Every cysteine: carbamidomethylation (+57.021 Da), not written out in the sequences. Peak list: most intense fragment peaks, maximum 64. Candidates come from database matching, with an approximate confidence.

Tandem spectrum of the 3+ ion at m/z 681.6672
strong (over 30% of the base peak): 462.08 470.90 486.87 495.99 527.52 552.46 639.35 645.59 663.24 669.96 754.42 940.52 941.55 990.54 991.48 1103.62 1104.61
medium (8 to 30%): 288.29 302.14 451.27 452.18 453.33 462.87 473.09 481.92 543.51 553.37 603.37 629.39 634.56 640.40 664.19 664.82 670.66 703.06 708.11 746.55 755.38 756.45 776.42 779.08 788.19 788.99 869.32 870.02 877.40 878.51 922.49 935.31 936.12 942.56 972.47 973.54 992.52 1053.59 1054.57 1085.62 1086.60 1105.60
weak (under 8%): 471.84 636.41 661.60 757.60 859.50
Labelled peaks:
- y2, 288.29
- y3, 451.27
- y3 M+1, 452.18
- y7^2, 470.90
- b9-18^2, 486.87
- b9^2, 495.99
- y8^2, 527.52
- b10-18^2, 543.51
- y4 or b10^2, 552.46
- b6, 629.39
- y10^2, 634.56
- b11-18^2, 636.41
- y5, 639.35
- y5 M+1, 640.40
- b11^2, 645.59
- b12^2, 703.06
- y11^2, 708.11
- b13^2, 746.55
- y6, 754.42
- y6 M+1, 755.38
- b7, 776.42
- b8-18, 859.50
- b8, 877.40
- y7-18, 922.49
- b16^2, 935.31
- y7, 940.52
- y7 M+1, 941.55
- b9-18, 972.47
- b9-18 M+1, 973.54
- b9, 990.54
- b9 M+1, 991.48
- y8, 1053.59
- y8 M+1, 1054.57
- b10-18, 1085.62
- b10-18 M+1, 1086.60
- b10, 1103.62
- b10 M+1, 1104.61
Match: AASWNVM(ox)TLIWDSTYLR
ID confidence: 99%
Modified residues: oxidation on M7; Molecular formula: C93H139N23O27S; Mass error: -6.5 ppm; Matched intensity: 70%; From protein: GH16 domain-containing protein (CHLRE_02g115950v5, A0A2K3E3A1); Taxon: Chlamydomonas reinhardtii; Observed mass: 2041.980 Da; Stretches of unproven order: A1-V6

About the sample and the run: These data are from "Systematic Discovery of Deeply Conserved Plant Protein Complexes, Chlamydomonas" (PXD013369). Taxon: Chlamydomonas reinhardtii. Experimental condition: run type: fraction series; strain: UTEX 2337 (cell wall-less); material: whole cells; extract: nuclear extract (CelLytic PN kit); method: size exclusion fractionation (BioSep-SEC-s4000), Orbitrap Fusion; fraction: 34. The protease used was trypsin. MS2 resolution: low (0.5 m/z tolerance).